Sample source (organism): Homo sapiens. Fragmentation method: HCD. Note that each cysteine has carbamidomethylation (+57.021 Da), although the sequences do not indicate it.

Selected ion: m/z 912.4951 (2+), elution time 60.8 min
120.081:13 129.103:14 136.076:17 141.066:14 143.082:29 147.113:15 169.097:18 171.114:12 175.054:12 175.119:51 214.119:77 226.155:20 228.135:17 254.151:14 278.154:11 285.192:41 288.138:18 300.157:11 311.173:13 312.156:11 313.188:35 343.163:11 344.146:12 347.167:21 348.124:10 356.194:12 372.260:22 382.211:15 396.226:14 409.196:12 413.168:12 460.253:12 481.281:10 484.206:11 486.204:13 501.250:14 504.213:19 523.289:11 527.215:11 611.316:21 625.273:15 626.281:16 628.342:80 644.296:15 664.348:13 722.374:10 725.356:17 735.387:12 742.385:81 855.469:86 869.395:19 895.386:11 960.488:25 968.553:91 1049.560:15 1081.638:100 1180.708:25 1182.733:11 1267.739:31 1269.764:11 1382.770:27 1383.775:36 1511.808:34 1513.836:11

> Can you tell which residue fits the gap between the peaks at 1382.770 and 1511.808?
A difference of 129.038 is observed; it matches glutamate (E), residue mass 129.043.

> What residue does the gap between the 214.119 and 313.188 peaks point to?
A gap of 99.069 fits valine (V), residue mass 99.068.

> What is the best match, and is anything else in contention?
  AAAVEDSVLLLNPALGDR, probability 0.99

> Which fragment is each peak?
b(2) = 143.082, int. PA = 169.097, int. AV = 171.114, y(1) = 175.119, b(3) = 214.119, int. LN = 228.135, a(4) = 285.192, int. AVE = 300.157, b(4) = 313.188, int. VED = 344.146, y(3) = 347.167, int. LNPA = 396.226, y(4) = 460.253, y(6)-NH3 = 611.316, b(7)-H2O = 626.281, y(6) = 628.342, b(7) = 644.296, y(7) = 742.385, y(8) = 855.469, y(9) = 968.553, y(10) = 1081.638, y(11) = 1180.708, y(12) = 1267.739, y(13) = 1382.770, y(13) iso1 = 1383.775, y(14) = 1511.808